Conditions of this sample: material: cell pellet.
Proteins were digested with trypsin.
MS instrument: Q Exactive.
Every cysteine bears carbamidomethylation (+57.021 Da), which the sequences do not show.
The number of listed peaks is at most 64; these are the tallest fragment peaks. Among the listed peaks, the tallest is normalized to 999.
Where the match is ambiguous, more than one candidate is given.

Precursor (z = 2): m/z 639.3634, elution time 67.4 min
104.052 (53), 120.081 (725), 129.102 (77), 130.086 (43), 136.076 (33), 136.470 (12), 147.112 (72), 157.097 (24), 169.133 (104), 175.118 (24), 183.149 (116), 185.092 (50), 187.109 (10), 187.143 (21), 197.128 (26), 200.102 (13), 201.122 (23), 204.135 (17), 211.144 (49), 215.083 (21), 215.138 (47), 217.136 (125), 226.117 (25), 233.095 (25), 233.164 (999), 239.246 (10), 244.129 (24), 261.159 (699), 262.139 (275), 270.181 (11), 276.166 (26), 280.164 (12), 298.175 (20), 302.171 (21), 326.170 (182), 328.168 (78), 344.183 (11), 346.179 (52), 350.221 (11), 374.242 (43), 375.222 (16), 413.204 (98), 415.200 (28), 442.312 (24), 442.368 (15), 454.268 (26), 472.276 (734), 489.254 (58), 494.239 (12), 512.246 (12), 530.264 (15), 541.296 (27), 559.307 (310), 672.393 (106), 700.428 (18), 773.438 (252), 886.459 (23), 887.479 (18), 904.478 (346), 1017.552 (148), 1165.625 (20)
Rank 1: IFIMTLSPIDK (fair, 65%); IFIMTLSPLDK (speculative, 30%)
I/L variants: identical fragment masses.
Observed mass: 1276.712 Da
Fragment assignments under the best match:
104.052 (53) imm. M, 120.081 (725) imm. F, 129.102 (77) y1-H2O, 130.086 (43) y1-NH3, 136.076 (33) ?, 136.470 (12) ?, 147.112 (72) y1, 157.097 (24) internal SP-CO, 169.133 (104) ?, 175.118 (24) ?, 183.149 (116) internal PI-CO, 185.092 (50) internal SP, 187.109 (10) ?, 187.143 (21) internal TL-CO, 197.128 (26) internal TL-H2O, 200.102 (13) ?, 201.122 (23) internal LS, 204.135 (17) ?, 211.144 (49) internal PI, 215.083 (21) internal MT-H2O, 215.138 (47) internal TL, 217.136 (125) ?, 226.117 (25) ?, 233.095 (25) internal MT, 233.164 (999) a2, 239.246 (10) ?, 244.129 (24) y2-H2O, 261.159 (699) b2, 262.139 (275) y2, 270.181 (11) ?, 276.166 (26) ?, 280.164 (12) internal LSP-H2O, 298.175 (20) internal LSP, 302.171 (21) internal TLS, 326.170 (182) internal PID, 328.168 (78) internal IMT-H2O, 344.183 (11) ?, 346.179 (52) internal IMT, 350.221 (11) ?, 374.242 (43) b3, 375.222 (16) y3, 413.204 (98) internal SPID, 415.200 (28) ?, 442.312 (24) ?, 442.368 (15) ?, 454.268 (26) y4-H2O, 472.276 (734) y4, 489.254 (58) ?, 494.239 (12) ?, 512.246 (12) ?, 530.264 (15) ?, 541.296 (27) y5-H2O, 559.307 (310) y5, 672.393 (106) y6, 700.428 (18) ?, 773.438 (252) y7, 886.459 (23) y8-H2O, 887.479 (18) ?, 904.478 (346) y8, 1017.552 (148) y9, 1165.625 (20) ?